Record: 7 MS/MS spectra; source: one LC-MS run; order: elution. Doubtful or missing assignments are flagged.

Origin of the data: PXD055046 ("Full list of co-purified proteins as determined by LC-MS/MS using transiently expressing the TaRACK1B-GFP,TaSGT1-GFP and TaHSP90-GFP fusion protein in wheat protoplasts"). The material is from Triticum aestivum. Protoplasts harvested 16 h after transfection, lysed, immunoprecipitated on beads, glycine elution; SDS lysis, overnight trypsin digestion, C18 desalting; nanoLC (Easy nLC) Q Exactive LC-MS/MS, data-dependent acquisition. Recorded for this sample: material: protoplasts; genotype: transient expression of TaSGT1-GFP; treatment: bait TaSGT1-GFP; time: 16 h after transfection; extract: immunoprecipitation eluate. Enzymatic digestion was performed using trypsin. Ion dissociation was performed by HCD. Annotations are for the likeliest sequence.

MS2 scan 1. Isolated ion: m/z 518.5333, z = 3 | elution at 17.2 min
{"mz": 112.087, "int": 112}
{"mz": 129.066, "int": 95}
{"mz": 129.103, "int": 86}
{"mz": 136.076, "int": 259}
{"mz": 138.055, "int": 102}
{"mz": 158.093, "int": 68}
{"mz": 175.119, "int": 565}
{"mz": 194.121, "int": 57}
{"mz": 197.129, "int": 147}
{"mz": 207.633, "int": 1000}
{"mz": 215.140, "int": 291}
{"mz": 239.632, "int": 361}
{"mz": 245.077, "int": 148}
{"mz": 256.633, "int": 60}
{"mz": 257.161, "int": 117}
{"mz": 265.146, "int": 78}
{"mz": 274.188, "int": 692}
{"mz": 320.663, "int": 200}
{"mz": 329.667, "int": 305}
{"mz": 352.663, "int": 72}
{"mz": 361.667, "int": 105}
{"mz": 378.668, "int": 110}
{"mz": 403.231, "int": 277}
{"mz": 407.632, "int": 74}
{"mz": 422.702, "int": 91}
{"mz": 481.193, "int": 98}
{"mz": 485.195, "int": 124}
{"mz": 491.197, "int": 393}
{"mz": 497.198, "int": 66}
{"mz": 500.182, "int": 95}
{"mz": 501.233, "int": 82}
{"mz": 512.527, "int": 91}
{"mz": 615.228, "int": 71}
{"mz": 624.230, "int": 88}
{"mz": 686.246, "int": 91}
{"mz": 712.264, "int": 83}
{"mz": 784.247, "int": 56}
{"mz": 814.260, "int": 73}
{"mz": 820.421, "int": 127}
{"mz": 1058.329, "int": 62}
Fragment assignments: no ion series assigned
Best candidate: none found

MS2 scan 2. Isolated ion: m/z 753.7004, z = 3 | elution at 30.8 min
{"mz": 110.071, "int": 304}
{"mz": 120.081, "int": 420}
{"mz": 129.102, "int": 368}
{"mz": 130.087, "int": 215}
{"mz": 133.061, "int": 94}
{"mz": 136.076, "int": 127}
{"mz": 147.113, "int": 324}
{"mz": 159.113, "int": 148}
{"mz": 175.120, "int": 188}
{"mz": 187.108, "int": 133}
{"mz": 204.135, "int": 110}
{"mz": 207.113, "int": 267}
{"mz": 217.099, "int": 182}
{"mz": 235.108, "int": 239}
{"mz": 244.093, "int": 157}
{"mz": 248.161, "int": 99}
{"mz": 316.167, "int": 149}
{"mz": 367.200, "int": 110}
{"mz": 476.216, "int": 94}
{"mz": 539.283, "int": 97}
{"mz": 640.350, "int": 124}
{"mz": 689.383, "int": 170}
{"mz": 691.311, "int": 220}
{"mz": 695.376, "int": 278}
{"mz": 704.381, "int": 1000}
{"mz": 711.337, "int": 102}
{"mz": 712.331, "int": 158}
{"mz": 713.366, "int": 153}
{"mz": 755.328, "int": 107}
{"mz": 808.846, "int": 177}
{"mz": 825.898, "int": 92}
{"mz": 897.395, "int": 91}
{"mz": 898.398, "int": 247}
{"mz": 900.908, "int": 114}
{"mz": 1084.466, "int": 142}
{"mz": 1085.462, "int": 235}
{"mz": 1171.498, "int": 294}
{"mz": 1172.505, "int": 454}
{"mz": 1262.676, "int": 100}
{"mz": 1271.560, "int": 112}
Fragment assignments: y1+ +K 147.113, y17++ 825.898, b16++ 808.846, b18++ +IA 900.908, y1-H2O+ 129.102, y1-NH3+ 130.087, Imm-H 110.071
Best candidate: VMIHQPSGGAQGQATDIAIQAK + a calcium ion in place of two protons (+37.947 Da) (site open)
P(correct): 0.40

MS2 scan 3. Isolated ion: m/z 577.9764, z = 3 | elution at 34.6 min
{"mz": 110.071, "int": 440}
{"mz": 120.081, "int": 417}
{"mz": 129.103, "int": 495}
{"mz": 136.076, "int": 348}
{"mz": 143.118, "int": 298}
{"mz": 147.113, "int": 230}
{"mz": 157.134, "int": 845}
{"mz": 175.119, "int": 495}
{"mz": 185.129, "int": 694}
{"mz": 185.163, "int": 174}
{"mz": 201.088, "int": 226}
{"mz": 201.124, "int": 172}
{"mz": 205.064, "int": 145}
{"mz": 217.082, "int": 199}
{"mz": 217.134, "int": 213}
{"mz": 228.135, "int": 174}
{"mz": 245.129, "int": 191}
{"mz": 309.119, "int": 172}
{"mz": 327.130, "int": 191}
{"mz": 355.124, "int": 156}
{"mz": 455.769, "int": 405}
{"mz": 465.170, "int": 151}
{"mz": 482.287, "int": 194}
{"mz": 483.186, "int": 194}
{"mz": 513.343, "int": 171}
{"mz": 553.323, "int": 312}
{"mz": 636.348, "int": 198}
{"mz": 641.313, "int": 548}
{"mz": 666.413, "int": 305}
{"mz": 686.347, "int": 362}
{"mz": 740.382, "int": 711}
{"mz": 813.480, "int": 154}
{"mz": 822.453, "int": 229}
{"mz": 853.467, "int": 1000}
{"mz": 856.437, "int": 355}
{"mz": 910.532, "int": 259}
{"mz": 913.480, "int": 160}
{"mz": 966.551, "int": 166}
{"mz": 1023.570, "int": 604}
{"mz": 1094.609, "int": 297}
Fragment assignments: y1+ +R 175.119, y6+ 641.313, y7+ +V 740.382, y8+ +I 853.467, y9+ +I 966.551, y10+ +G 1023.570, y11+ +A 1094.609, b2+ +LA 185.129, a2+ 157.134, int EN(-nh3)GA 355.124, Imm-H 110.071
Best candidate: LAVEN(-nh3)GAAGIIVSNHGAR
P(correct): 0.35

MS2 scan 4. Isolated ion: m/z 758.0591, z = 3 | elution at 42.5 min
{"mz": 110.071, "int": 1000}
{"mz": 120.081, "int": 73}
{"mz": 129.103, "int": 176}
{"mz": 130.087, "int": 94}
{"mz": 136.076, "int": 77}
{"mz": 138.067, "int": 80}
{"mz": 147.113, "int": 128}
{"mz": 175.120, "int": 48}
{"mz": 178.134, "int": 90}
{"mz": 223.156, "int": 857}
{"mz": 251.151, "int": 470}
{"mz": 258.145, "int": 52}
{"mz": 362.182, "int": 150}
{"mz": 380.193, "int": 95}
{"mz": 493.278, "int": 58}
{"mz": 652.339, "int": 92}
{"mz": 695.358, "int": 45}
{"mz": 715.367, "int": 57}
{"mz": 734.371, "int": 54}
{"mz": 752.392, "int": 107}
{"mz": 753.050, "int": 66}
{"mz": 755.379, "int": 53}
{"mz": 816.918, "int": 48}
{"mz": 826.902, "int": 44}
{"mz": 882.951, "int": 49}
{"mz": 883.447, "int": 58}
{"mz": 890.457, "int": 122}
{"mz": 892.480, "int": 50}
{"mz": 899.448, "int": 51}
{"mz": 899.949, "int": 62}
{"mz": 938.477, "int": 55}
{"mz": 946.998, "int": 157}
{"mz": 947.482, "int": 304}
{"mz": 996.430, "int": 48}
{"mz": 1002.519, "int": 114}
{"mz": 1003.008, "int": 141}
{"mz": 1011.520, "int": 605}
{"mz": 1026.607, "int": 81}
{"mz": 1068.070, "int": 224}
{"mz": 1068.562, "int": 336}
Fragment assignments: y1+ +K 147.113, y9+ 1026.607, y15++ 816.918, y16++ +F 890.457, y17++ +I 946.998, y18++ +E 1011.520, y19++ +I 1068.070, b2+ +HI 251.151, b3+ +E 380.193, b4+ +I 493.278, b16++ 899.448, y1-H2O+ 129.103, y1-NH3+ 130.087, y2-NH3+ 258.145, y17-NH3++ 938.477, y18-H2O++ 1002.519, y18-NH3++ 1003.008, b3-H2O+ 362.182, b15-NH3++ 826.902, b17-NH3++ 947.482, a2+ 223.156, parent-NH3+++ 752.392, Imm-H 110.071, Imm-F 120.081, b16++ M+1 899.949, y19++ M+1 1068.562
Best candidate: HIEIFDVASPDRPAVQISQK, carrying a sodium ion in place of a proton (+21.982 Da) at an undetermined site
P(correct): 0.40

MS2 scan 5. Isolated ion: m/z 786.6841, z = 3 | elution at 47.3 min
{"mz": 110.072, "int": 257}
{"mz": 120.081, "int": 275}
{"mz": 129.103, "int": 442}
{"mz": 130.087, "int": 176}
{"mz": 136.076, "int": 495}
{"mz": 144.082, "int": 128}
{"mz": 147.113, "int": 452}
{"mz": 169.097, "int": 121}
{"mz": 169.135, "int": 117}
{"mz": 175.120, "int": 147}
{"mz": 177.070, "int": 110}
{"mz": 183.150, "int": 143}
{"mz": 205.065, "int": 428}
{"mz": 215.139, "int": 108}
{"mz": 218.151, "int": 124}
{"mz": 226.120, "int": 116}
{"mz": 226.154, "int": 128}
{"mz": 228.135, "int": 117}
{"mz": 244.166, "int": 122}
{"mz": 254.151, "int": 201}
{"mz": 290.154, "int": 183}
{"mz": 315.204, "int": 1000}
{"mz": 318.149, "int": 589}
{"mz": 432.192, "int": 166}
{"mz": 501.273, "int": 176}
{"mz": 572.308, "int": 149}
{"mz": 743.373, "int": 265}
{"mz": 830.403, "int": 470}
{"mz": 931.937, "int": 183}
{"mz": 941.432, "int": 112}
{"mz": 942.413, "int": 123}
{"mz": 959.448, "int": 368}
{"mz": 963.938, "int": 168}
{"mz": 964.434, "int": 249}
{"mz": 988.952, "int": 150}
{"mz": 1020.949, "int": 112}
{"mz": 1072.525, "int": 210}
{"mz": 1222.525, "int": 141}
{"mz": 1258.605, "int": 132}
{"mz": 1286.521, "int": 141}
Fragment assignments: y1+ +K 147.113, y2+ +A 218.151, y3+ +P 315.204, y5+ +GE 501.273, y6+ +A 572.308, y8+ +GN 743.373, y9+ +S 830.403, y10+ +E 959.448, y11+ +L 1072.525, y20++ 1020.949, b2+ +M(ox)G 205.065, b3+ +I 318.149, b4+ +N 432.192, y1-H2O+ 129.103, y1-NH3+ 130.087, y10-H2O+ 941.432, y10-NH3+ 942.413, b3-CH4SO+ 254.151, a2+ 177.070, a3+ 290.154, int PA 169.097, int IN 228.135
Best candidate: M(ox)GINPIMMSAGELESGNAGEPAK with a potassium ion in place of a proton (+37.956 Da); the site is not settled
P(correct): 0.90

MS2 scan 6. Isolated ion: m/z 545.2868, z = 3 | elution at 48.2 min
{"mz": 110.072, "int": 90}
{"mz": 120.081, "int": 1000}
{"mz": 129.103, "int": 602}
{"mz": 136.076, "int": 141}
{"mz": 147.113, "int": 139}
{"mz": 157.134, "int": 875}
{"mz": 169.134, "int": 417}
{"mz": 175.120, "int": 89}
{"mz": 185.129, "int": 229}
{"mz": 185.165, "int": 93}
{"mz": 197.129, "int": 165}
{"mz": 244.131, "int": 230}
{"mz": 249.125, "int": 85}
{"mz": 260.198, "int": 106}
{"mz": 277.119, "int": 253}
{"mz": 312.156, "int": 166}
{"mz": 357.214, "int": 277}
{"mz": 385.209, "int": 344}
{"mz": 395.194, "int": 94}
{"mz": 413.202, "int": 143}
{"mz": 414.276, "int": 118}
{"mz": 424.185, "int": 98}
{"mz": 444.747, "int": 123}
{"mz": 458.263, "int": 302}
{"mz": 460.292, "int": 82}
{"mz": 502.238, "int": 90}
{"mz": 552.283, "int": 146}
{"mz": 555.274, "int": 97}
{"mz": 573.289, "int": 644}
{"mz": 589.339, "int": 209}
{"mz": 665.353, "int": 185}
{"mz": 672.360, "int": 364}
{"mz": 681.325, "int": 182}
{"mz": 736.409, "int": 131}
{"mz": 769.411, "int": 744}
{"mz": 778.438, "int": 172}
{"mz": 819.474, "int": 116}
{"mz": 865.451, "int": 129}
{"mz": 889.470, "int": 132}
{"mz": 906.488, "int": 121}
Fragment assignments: y1+ +K 147.113, y2+ +D(-h2o) 244.131, y3+ +I 357.214, y4+ +T 458.263, y5+ +D 573.289, y6+ +V 672.360, y7+ +P 769.411, y7++ 385.209, b2+ +AI 185.129, b4+ +KF 460.292, b5+ +E 589.339, b6+ +F 736.409, b7+ +E 865.451, y1-H2O+ 129.103, y5-H2O+ 555.274, a2+ 157.134, int PV-CO 169.134, int PV 197.129, int FE-CO 249.125, int FE 277.119, int PVD 312.156, int PVDT 413.202, int FEF 424.185, int KFEF 552.283, Imm-F 120.081
Best candidate: AIKFEFEPVDTID(-h2o)K
P(correct): 0.85

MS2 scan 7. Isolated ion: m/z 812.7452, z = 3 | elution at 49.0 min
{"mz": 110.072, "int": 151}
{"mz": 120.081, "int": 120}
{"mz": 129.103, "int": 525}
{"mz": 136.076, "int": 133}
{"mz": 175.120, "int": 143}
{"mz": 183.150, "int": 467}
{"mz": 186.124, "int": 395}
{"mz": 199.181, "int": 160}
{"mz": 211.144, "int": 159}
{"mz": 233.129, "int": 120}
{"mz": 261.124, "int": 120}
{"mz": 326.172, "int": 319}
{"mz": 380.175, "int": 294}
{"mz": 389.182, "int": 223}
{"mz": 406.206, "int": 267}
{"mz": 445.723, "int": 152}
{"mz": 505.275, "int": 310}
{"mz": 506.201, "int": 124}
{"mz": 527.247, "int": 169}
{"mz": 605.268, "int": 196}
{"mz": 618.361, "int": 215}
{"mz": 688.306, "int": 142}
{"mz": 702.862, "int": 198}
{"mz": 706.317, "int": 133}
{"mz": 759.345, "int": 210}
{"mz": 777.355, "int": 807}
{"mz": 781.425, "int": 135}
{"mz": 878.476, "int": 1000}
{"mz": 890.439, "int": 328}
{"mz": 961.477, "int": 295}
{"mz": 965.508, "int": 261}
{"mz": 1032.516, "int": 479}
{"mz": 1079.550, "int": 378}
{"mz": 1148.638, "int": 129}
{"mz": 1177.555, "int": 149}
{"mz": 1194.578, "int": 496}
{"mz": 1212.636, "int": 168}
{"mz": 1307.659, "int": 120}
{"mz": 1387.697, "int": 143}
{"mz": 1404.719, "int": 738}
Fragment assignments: y1+ +R 175.120, y4+ +SGS 406.206, y5+ +V 505.275, y6+ +I 618.361, y7+ +Y 781.425, y8+ +P 878.476, y9+ +S 965.508, y10+ +N 1079.550, y11+ +D 1194.578, y12+ +I 1307.659, y13+ +P 1404.719, y13++ 702.862, b5+ 506.201, b6+ +V 605.268, b7+ +T 706.317, b8+ +A 777.355, b8++ 389.182, b9+ +I 890.439, b9++ 445.723, b10+ +A 961.477, b11+ +A 1032.516, y11-NH3+ 1177.555, y13-NH3+ 1387.697, b7-H2O+ 688.306, b8-H2O+ 759.345, b8-H2O++ 380.175, int PI-CO 183.150, int PI 211.144, int PY-CO 233.129, int PY 261.124, int PID 326.172, int PIDNS 527.247, Imm-H 110.072, Imm-Y 136.076
Best candidate: GHN(-nh3)DVVTAIAAPIDNSPYIVSGSR
P(correct): 0.70